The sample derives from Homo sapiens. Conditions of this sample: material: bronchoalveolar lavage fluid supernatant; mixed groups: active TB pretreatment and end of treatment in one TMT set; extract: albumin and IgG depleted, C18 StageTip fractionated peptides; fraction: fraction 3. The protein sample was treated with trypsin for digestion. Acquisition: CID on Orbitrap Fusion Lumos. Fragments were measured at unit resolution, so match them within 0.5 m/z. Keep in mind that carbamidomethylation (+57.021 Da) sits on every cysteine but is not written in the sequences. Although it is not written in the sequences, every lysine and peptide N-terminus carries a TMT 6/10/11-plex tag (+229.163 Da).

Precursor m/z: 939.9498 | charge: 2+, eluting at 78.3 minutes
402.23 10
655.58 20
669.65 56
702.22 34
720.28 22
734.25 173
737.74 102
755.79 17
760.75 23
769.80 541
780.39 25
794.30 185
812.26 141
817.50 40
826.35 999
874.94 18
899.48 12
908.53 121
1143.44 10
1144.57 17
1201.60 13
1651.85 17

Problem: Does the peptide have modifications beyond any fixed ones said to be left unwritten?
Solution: Yes. What should be reported: oxidation on M7.

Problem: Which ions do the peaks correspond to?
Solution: 402.23 b(2) +GD, 737.74 b(5) +TFS, 1143.44 b(8) +CM[Oxidation]V, 669.65 b(10)(2+) +GH, 734.25 b(11)(2+) +E, 769.80 b(12)(2+) +A, 826.35 b(13)(2+) +L, 817.50 y(8)-H2O, 720.28 b(5)-NH3

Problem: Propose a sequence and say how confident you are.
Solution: GDTFSCM[Oxidation]VGHEALPL
Chance of being right: 0.99
Lower-ranked matches: none in contention

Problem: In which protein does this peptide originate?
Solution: Immunoglobulin heavy constant alpha 1 (IGHA1, P01876), residues 308 to 322.